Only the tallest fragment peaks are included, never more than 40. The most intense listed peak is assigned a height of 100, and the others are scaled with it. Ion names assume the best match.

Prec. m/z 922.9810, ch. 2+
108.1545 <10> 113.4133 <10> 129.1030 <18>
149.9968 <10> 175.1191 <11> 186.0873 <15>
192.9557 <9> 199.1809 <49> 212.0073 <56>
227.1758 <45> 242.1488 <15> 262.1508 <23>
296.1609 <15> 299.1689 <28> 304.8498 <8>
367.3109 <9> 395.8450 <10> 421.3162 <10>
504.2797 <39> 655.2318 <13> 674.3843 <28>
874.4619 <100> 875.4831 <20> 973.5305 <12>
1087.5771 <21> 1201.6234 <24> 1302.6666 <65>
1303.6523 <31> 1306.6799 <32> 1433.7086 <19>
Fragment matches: [(874.46, "y8"), (1302.67, "y12"), (199.18, "a2"), (227.18, "b2"), (504.28, "y4"), (674.38, "y6"), (1201.62, "y11"), (262.15, "y2"), (1087.58, "y10"), (1433.71, "y13"), (186.09, "int. AN"), (973.53, "y9"), (175.12, "y1")]
Putative IDs:
1. LLANMTNNVAEAVELSR [high, 99%]
Modified residues: none; Molecular formula: C77H133N23O27S; Matched intensity: 60%; Cleavages seen: 11 of 16; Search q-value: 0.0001; Protein: DNA polymerase III subunit delta' (holB, P37540); Measured neutral mass: 1843.947 Da; Stretches of unproven order: A3-N4, A10-E11, A12-V13, E14-L15

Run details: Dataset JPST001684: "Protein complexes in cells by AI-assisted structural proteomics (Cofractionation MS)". This one is from Bacillus subtilis subsp. subtilis str. 168. Experimental condition: strain: 168. The digesting enzyme was trypsin. Instrument = Q Exactive.